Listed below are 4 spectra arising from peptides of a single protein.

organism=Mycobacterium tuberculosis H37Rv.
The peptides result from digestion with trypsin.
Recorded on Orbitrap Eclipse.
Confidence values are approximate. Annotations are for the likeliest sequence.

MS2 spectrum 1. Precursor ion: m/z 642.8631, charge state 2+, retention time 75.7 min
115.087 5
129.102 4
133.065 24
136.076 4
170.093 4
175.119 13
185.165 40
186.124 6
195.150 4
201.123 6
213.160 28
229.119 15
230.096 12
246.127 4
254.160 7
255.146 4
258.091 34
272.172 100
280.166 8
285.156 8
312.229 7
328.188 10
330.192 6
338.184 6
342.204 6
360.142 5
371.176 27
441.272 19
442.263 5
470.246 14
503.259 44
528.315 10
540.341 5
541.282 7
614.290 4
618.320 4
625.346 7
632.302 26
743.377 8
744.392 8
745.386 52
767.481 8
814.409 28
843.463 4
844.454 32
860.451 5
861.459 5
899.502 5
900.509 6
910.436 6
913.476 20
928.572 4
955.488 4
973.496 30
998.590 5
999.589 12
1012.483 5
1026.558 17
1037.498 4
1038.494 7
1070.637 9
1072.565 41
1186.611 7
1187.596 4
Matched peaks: y1 +R = 175.119, y5 = 503.259, y6 +E = 632.302, y7 +L = 745.386, y8 +V = 844.454, y9 +E = 973.496, y10 +V = 1072.565, b2 +VI = 213.160, b3 +V = 312.229, b4 +E = 441.272, b5 +V = 540.341, y6-H2O = 614.290, y9-H2O = 955.488, b2-H2O = 195.150, a2 = 185.165, int. VEV = 328.188, int. IVE = 342.204
Candidate: VIVEVLEPSSGR 99%

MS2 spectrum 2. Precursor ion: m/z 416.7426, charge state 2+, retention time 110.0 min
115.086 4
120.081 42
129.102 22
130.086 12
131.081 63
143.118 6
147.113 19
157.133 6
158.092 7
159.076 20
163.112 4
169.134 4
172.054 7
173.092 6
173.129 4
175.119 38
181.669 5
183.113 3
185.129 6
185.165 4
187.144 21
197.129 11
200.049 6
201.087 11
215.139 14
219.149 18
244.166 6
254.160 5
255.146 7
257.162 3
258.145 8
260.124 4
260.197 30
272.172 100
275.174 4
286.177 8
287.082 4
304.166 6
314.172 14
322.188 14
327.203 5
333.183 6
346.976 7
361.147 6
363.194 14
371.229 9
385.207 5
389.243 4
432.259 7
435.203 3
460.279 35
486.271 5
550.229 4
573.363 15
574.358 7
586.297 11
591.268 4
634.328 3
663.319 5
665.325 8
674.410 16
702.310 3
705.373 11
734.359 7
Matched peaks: y1 +K = 147.113, y2 +I = 260.197, y3 +E = 389.243, y4 +A = 460.279, y5 +L = 573.363, y6 +T = 674.410, b2 +SA = 159.076, b3 +T = 260.124, y1-H2O = 129.102, y1-NH3 = 130.086, y3-H2O = 371.229, a2 = 131.081, int. ATL = 286.177, int. LAE = 314.172
Candidate: SATLAEIK 99%

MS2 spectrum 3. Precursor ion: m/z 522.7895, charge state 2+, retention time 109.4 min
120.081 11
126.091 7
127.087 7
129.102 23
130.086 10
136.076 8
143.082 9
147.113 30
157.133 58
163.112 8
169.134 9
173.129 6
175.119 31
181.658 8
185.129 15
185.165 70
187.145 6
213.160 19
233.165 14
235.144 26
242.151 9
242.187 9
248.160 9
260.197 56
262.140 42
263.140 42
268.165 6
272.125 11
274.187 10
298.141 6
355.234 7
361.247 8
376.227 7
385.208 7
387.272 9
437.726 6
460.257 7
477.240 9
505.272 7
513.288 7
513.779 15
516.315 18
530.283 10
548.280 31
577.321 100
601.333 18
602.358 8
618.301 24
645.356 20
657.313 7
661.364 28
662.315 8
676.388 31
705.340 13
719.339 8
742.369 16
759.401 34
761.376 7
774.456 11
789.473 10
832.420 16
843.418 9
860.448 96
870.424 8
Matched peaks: y1 +R = 175.119, y2 +V = 274.187, y3 +I = 387.272, y4 +E = 516.315, y5 +E = 645.356, y6 +N = 759.401, y7 +T = 860.448, b2 +AL = 185.129, y6-NH3 = 742.369, y7-NH3 = 843.418, b3-H2O = 268.165, a2 = 157.133, parent-H2O^2+ = 513.779
Candidate: ALTNEEIVR 99%

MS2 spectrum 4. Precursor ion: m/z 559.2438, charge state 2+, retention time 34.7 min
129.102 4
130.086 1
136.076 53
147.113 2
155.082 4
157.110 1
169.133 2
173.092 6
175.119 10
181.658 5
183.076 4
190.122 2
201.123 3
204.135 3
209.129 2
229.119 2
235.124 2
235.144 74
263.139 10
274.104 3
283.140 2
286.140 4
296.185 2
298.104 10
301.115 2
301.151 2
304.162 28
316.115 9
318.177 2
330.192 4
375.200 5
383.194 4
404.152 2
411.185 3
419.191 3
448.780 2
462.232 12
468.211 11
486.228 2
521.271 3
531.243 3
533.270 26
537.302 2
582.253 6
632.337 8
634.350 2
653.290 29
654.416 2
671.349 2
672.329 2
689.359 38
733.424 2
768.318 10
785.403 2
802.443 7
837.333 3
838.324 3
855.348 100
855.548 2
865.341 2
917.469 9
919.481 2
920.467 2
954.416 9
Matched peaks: y1 +R = 175.119, y2 +E = 304.162, y3 +D = 419.191, y4 +Y = 582.253, y5 +A = 653.290, y6 +D = 768.318, y7 +S = 855.348, y8 +V = 954.416, b2 +YV = 263.139, y1-H2O = 157.110, y7-H2O = 837.333, y7-NH3 = 838.324, a2 = 235.144, int. SDA = 274.104, immonium Y = 136.076
Candidate: YVSDAYDER 99%
Probable second peptide in the scan: EADLGVASGNGK, charge 2, m/z 559.28; its peaks: y1 = 147.113, y2 = 204.135, b3 = 316.115, y3 = 318.177, y4 = 375.200, y5 = 462.232, y6 = 533.270, y7 = 632.337, y8 = 689.359, y9 = 802.443, y10 = 917.469

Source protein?
site-specific DNA-methyltransferase (adenine-specific) (hsdM, O33298).

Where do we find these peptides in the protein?
YVSDAYDER (50-58), VIVEVLEPSSGR (212-223), ALTNEEIVR (438-446), SATLAEIK (476-483).

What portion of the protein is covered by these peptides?
7% of the protein: 38 of 540 residues.